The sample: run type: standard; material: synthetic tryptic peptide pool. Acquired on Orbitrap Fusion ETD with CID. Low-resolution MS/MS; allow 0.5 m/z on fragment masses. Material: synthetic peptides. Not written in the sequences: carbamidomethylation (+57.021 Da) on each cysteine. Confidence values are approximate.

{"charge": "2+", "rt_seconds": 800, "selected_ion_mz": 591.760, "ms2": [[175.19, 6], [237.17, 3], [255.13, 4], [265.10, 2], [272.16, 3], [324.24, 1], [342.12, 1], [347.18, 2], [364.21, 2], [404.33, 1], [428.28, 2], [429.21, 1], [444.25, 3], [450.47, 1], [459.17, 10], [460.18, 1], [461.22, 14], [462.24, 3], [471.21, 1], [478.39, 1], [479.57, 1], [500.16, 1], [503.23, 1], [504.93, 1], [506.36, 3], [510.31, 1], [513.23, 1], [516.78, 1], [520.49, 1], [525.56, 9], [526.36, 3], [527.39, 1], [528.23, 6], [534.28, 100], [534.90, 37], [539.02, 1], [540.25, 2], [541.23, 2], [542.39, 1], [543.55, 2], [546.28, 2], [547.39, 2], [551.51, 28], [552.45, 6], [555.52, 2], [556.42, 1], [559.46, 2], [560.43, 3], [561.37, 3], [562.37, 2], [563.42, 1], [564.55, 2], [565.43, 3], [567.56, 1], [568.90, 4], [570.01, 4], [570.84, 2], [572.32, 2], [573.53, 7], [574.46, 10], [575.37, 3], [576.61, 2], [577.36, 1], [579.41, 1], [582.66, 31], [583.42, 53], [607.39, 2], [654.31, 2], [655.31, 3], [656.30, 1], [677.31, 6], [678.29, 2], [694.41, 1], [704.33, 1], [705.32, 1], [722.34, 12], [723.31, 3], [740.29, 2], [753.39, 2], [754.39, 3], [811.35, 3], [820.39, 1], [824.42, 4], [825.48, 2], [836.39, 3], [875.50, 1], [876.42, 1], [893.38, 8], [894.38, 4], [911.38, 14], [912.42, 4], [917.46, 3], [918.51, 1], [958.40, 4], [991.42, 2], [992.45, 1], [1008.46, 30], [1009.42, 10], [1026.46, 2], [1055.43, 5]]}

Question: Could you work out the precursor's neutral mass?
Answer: The value is 1181.505 Da, the product of (m/z − 1.00728) and 2.

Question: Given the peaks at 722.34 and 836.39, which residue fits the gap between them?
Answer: The residue matching the gap of 114.05 is asparagine (N), residue mass 114.04.

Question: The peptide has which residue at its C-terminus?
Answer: It is arginine (R).

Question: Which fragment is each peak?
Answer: 175.19 [y1] | 461.22 [y4] | 677.31 [y6] | 824.42 [y7] | 911.38 [y8] | 534.28 [y9++] | 506.36 [b4] | 722.34 [b6] | 836.39 [b7] | 893.38 [b8] | 1008.46 [b9] | 444.25 [y4-NH3] | 525.56 [y9-H2O++] | 255.13 [b2-NH3] | 991.42 [b9-NH3] | 582.66 [parent-H2O++] | 462.24 [y4 isotope] | 678.29 [y6 isotope] | 723.31 [b6 isotope] | 825.48 [y7 isotope] | 912.42 [y8 isotope] | 992.45 [b9-NH3 isotope] | 1009.42 [b9 isotope]

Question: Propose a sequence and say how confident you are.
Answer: DRSFSENGDR
Estimated confidence: 99%
Not ruled out: none found

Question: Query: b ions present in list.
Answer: b4, b6, b7, b8 and b9.

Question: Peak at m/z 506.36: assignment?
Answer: m/z 506.36 is b4: the first 4 residues (DRSF), charge 1+.

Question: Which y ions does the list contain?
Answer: y1, y4, y6, y7, y8 and y9.

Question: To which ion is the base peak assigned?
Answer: m/z 534.28 is identified as y9++, representing the last 9 residues (RSFSENGDR), charge 2+.